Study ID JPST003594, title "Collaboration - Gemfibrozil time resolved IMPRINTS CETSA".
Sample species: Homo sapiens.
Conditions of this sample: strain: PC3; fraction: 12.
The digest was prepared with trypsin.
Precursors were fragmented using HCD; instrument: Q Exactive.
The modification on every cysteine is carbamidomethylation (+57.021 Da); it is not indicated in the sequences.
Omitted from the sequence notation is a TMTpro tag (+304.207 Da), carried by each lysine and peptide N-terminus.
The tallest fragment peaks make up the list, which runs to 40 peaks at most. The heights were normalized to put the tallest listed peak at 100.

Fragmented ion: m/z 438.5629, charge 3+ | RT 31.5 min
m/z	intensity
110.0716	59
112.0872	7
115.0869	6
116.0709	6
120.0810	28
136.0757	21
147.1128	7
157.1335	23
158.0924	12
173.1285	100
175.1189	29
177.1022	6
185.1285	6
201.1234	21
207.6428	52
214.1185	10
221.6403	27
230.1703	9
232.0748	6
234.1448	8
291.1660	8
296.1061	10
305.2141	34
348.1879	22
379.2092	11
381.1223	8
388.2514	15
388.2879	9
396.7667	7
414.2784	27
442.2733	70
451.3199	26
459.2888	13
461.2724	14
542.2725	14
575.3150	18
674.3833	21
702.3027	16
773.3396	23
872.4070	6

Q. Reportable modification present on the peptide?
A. The answer is no.

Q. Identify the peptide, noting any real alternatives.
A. {"HVACYGFR": 0.99}

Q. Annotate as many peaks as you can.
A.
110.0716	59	H immonium
112.0872	7	R-17 immonium
115.0869	6	none
116.0709	6	none
120.0810	28	F immonium
136.0757	21	Y immonium
147.1128	7	none
157.1335	23	none
158.0924	12	y1-17
173.1285	100	none
175.1189	29	y1
177.1022	6	none
185.1285	6	none
201.1234	21	none
207.6428	52	none
214.1185	10	none
221.6403	27	b1^2+
230.1703	9	none
232.0748	6	int. AC
234.1448	8	none
291.1660	8	none
296.1061	10	none
305.2141	34	whole tag
348.1879	22	none
379.2092	11	y3
381.1223	8	int. CYG
388.2514	15	none
388.2879	9	none
396.7667	7	none
414.2784	27	a1
442.2733	70	b1
451.3199	26	none
459.2888	13	none
461.2724	14	none
542.2725	14	y4
575.3150	18	none
674.3833	21	none
702.3027	16	y5
773.3396	23	y6
872.4070	6	y7

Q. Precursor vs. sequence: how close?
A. The m/z calculates to 438.5630, so the error is -0.2 ppm.

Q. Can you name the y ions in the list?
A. y1, y3, y4, y5, y6 and y7.

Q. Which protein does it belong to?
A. Focal adhesion kinase 1 (PTK2, Q05397), residues 79 to 86.

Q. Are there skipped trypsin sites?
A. None.